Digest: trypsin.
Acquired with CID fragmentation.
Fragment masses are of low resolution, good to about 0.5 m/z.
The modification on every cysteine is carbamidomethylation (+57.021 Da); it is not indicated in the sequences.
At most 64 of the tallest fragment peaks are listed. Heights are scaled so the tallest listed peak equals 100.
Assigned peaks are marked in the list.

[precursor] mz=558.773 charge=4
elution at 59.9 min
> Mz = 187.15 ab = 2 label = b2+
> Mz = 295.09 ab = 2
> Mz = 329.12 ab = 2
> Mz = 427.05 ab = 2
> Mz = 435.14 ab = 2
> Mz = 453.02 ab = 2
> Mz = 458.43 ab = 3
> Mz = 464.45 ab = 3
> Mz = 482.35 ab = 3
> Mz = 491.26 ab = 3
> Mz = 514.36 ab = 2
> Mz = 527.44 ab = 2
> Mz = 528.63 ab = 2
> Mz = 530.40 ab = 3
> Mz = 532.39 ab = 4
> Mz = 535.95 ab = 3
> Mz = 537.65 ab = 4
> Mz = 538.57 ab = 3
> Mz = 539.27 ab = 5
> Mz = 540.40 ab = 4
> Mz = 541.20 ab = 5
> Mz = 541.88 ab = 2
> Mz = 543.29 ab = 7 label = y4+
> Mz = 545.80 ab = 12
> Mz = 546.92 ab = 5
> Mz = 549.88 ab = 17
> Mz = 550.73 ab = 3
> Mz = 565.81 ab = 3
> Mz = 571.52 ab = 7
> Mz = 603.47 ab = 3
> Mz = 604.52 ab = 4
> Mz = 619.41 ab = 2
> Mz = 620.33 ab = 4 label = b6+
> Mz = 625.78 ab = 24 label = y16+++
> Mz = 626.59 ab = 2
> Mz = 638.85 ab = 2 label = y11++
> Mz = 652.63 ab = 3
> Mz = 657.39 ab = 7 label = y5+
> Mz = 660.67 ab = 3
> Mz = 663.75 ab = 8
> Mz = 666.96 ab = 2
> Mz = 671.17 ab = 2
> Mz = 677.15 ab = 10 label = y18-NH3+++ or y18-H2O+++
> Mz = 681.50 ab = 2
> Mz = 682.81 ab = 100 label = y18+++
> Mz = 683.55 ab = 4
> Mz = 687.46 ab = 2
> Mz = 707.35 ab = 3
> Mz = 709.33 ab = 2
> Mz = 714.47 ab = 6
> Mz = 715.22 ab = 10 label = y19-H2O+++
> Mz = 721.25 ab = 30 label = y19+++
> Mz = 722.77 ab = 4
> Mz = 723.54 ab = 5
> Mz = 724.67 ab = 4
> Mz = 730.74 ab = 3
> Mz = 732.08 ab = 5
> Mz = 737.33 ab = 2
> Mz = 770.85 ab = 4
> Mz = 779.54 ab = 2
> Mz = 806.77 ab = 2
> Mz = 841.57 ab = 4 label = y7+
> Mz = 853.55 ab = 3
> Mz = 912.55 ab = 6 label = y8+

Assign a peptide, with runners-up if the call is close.
ADGNYVQAHNHIAALNEQMK[Label:13C(6)15N(2)]
P(correct): 99%

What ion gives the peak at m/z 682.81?
m/z 682.81, ion y18+++, the last 18 residues (GNYVQAHNHIAALNEQMK), charge 3+.

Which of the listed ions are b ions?
b2 and b6.